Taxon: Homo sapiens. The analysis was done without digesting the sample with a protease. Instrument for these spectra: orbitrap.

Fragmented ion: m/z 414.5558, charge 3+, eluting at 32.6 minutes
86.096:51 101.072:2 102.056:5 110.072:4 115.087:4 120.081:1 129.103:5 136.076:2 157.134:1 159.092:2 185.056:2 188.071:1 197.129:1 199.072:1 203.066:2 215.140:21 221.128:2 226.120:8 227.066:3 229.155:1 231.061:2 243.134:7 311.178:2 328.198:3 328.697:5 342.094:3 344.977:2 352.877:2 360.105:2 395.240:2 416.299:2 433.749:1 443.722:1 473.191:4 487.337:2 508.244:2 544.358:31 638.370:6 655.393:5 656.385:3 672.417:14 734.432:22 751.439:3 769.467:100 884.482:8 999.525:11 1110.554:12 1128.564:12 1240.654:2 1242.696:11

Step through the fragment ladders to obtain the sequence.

Precursor m/z 414.5558, charge 3+, neutral mass 1240.646 Da.

y ions in order from the C-terminus, measured from water plus a proton (19.018):
y(n) 416.299: +397.281 = unidentified residues
y(n) 487.337: +71.038 = A
y(n) 544.358: +57.021 = G
y(n) 672.417: +128.059 = Q
y(n) 769.467: +97.050 = P
y(n) 999.525: +230.058 = maybe D + D
y(n) 1128.564: +129.039 = E
From the end of the y ladder to the whole peptide (MH+): 113.09 = L/I

b-ion series, N-terminus onward, starting at 1.007 (a proton):
b2 243.134: +242.127 = a gap that may be E + L/I, or K + N (this step gives no order)
b4 473.191: +230.057 = maybe D + D
b(n) 1110.554: +637.363 = unidentified residues
Mass difference, last b ion to MH+ minus H2O: 113.09 = L/I

Across the two ladders, b 1110.554 to the complement of y 416.299: 284.19 = a gap that may be K + R (this step gives no order)

Sequence with mass gaps: LE[gap 230.057]PQGA[gap 284.19]L. L is written for L/I.

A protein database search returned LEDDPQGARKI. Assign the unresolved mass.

230.057: DD, 230.054 by calculation
284.19: RK, 284.196 by calculation
Whole peptide: calculated 1240.641 Da, measured 1240.646.

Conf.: 99%
Peaks accounted for:
y7+ 769.47
imm. L/I 86.10
y5+ 544.36
a2+ 215.14
y6+ 672.42
y10+ 1128.56
b10+ 1110.55
y9+ 999.53
int(PQ) 226.12
b2+ 243.13
int(PQGARK) 638.37
y6-NH3+ 655.39
imm. E 102.06
b4+ 473.19
y6-NH3++ 328.20
int(EDD-H2O) 342.09
y4+ 487.34
int(DD) 231.06
imm. Q 101.07
int(DD-CO) 203.07
int(EDD) 360.11
y3+ 416.30
y8-H2O++ 433.75